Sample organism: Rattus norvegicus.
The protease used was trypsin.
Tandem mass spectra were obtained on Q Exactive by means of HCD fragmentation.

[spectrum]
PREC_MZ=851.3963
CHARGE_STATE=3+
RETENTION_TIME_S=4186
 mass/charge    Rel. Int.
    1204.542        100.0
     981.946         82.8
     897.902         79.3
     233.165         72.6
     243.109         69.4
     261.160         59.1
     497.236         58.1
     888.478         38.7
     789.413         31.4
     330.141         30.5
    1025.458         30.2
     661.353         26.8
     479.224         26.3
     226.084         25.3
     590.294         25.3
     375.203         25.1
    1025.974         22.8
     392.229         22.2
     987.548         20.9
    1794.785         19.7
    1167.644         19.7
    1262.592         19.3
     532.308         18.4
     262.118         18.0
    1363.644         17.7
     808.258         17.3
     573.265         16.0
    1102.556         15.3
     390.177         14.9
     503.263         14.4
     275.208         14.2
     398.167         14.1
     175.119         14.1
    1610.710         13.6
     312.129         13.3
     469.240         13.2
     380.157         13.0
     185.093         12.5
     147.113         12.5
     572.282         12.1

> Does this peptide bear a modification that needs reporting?
Affirmative: carbamidomethylation on C11 and carbamidomethylation on C13.

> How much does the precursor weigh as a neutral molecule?
Neutral mass: 2551.167 Da; formula: (m/z − 1.00728) × 3.

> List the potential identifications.
IFNQSPAPSSC[+57.0215]TC[+57.0215]DVVQEEQKK (0.99)

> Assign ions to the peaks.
{"y(17)(2+)": 981.946, "y(15)(2+)": 897.902, "a(2)": 233.165, "internal NQ": 243.109, "b(2)": 261.160, "y(7)": 888.478, "y(6)": 789.413, "internal NQS": 330.141, "y(18)(2+)": 1025.458, "y(5)": 661.353, "b(5)": 590.294, "b(3)": 375.203, "y(8)": 987.548, "y(15)": 1794.785, "y(10)": 1262.592, "y(4)": 532.308, "internal FN": 262.118, "y(11)": 1363.644, "b(5)-NH3": 573.265, "internal FNQ": 390.177, "b(4)": 503.263, "y(2)": 275.208, "y(13)": 1610.710, "internal NQS-H2O": 312.129, "internal SP": 185.093, "y(1)": 147.113, "b(5)-H2O": 572.282}